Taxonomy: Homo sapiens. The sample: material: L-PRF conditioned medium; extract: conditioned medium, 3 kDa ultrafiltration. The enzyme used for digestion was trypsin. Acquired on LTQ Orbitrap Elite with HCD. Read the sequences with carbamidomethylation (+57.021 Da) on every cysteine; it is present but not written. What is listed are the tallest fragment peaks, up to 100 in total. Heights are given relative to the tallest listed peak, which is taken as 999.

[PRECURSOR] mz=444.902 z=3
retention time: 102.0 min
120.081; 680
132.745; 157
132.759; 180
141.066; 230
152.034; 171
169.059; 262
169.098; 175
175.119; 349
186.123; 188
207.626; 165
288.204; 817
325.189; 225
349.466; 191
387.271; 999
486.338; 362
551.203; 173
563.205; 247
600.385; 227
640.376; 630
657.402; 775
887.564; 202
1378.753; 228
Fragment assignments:
175.12 → y1
288.20 → y2
387.27 → y3
486.34 → y4
600.39 → y5
657.40 → y6
563.21 → b5
640.38 → y6-NH3
169.06 → b2-NH3
120.08 → imm. F
Assignment: GQDDFLGNVVLR
Certainty: 0.99
Molecular formula: C58H93N17O19; Theoretical neutral mass: 1331.6834 Da; Matched intensity: 70%; Cleavages seen: 7 of 11; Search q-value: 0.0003; Organism: Homo sapiens; Neutral mass: 1331.684 Da; Order not fixed by the main ion series: G1-F5